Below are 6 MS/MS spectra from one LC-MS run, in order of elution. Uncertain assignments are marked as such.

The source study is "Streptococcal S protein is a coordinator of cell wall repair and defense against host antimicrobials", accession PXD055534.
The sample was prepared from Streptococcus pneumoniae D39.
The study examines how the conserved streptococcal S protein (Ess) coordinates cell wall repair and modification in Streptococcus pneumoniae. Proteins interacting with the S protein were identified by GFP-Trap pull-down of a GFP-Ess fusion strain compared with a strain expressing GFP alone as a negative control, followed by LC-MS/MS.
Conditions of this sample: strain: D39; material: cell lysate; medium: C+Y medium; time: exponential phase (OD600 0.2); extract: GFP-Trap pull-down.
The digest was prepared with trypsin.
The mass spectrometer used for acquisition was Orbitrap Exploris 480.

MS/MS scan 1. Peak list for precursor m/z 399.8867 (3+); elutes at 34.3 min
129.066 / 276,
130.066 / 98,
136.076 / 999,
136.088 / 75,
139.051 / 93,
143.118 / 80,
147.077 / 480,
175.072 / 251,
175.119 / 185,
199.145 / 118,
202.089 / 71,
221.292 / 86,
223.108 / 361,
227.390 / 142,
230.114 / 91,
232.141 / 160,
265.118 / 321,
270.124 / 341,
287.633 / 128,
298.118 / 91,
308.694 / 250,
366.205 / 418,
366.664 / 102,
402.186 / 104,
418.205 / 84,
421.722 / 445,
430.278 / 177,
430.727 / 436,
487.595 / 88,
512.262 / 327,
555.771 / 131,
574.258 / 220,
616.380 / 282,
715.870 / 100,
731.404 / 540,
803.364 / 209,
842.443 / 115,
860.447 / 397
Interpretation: none found

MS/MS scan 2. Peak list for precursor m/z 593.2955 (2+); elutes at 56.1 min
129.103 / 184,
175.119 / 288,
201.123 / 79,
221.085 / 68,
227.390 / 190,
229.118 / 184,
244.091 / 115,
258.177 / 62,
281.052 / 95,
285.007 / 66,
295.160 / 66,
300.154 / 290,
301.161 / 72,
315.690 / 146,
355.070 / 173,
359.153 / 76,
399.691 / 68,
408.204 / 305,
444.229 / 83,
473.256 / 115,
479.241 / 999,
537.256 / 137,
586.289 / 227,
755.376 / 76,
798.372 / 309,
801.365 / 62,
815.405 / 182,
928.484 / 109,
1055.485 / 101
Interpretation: unassigned

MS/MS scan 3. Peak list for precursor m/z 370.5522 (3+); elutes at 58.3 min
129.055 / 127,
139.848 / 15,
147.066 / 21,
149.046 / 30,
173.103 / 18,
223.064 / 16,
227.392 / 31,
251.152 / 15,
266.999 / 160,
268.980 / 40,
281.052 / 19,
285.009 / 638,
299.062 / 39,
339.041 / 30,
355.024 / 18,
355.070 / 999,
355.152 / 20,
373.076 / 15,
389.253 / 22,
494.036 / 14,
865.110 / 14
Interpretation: no peptide assigned

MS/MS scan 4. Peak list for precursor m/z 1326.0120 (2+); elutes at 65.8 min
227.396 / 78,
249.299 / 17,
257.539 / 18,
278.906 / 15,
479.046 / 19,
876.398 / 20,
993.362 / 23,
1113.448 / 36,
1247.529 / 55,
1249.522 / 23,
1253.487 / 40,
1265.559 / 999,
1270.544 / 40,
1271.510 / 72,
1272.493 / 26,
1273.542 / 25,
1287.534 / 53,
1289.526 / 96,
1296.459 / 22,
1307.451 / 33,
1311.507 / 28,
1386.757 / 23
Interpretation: not identified

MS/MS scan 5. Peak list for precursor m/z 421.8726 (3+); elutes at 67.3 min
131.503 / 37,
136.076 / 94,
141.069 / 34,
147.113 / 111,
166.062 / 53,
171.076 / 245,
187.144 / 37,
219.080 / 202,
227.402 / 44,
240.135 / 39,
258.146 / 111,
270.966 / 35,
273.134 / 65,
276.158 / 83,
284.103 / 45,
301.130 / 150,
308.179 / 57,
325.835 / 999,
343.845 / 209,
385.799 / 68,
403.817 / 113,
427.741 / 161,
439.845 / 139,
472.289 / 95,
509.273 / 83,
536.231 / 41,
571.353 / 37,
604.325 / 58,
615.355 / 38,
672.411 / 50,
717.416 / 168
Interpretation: DMYHINTIEK
Assignment confidence: 99%
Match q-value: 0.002
Fragment annotation:
131.503 / 37 <none>,
136.076 / 94 <imm Y>,
141.069 / 34 <none>,
147.113 / 111 <y1>,
166.062 / 53 <none>,
171.076 / 245 <none>,
187.144 / 37 <none>,
219.080 / 202 <a2>,
227.402 / 44 <none>,
240.135 / 39 <none>,
258.146 / 111 <y2-H2O>,
270.966 / 35 <none>,
273.134 / 65 <none>,
276.158 / 83 <y2>,
284.103 / 45 <none>,
301.130 / 150 <none>,
308.179 / 57 <none>,
325.835 / 999 <none>,
343.845 / 209 <none>,
385.799 / 68 <none>,
403.817 / 113 <none>,
427.741 / 161 <y7²⁺>,
439.845 / 139 <none>,
472.289 / 95 <none>,
509.273 / 83 <y8²⁺>,
536.231 / 41 <none>,
571.353 / 37 <none>,
604.325 / 58 <none>,
615.355 / 38 <none>,
672.411 / 50 <none>,
717.416 / 168 <y6>

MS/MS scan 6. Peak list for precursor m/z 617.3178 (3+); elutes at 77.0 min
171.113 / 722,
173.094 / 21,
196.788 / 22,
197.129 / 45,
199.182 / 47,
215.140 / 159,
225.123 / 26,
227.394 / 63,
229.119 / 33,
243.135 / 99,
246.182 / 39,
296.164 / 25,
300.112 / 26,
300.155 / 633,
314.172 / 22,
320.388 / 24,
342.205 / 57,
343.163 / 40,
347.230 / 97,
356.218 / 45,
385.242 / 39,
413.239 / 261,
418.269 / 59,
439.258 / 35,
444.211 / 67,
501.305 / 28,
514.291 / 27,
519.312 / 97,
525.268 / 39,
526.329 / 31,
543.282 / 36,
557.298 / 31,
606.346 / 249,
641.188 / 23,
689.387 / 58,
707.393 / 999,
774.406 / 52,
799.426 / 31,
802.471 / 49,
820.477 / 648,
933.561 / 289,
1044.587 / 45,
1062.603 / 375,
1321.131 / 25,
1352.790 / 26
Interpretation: no confident match
Part of the spectrum fits: AVELITSTATVK, charge 2, m/z 616.86; its peaks: 171.113 = b2 | 246.182 = y2 | 300.155 = b3 | 347.230 = y3 | 413.239 = b4 | 418.269 = y4 | 519.312 = y5 | 606.346 = y6 | 707.393 = y7 | 820.477 = y8 | 933.561 = y9 | 1062.603 = y10